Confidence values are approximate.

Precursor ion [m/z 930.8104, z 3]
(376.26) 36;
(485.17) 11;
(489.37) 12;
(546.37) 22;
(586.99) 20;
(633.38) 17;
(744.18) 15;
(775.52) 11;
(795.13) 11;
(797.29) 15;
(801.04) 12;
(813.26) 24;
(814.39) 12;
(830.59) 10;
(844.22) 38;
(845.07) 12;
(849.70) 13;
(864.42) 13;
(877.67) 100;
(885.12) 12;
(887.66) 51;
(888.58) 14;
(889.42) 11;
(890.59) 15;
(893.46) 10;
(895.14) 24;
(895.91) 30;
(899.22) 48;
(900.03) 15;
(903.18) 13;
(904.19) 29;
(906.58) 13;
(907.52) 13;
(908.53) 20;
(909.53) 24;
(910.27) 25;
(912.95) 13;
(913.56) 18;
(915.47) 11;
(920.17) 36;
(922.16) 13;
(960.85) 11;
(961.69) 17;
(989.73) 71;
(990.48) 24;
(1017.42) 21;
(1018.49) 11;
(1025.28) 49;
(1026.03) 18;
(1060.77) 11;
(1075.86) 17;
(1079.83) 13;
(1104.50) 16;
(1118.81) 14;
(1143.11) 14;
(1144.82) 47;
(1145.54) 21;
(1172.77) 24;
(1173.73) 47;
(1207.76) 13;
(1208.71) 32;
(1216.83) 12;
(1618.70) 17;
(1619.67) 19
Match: (+42.01)-ASASSGPAAAGFSSLDAGAPAGTAAASGIK(+229.16) (prob. 99%)
PTMs: acetylation on the N-terminus and a TMT 6/10/11-plex tag on K30; Formula: C116[13C]4H193N32[15N]O43; Monoisotopic mass: 2789.4035 Da; Matched intensity: 43%; Bond coverage: 14 of 29; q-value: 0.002; Neutral mass: 2789.409 Da
Labelled peaks:
376.26 y1
489.37 y2
546.37 y3
633.38 y4
775.52 y6
1172.77 y11
586.99 y11²⁺
744.18 y15²⁺
844.22 y17²⁺
887.66 y18²⁺
989.73 y20²⁺
1025.28 y21²⁺
1060.77 y22²⁺
1144.82 y24²⁺
1216.83 y26²⁺
813.26 b10
1017.42 b12
1104.50 b13
1618.70 b19
1079.83 b26²⁺
485.17 b6-H2O
885.12 b21-H2O²⁺
913.56 b22-H2O²⁺
814.39 b10 isotope
1018.49 b12 isotope
1619.67 b19 isotope

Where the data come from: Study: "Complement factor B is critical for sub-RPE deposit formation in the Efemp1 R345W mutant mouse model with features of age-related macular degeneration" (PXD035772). The sample comes from Mus musculus. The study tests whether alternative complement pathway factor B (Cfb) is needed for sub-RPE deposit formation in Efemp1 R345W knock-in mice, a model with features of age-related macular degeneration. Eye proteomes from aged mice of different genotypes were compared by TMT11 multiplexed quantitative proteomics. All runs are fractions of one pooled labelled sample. For digestion, trypsin was used. Setup: Orbitrap Fusion Lumos, CID. Fragment m/z values are accurate only to about 0.5.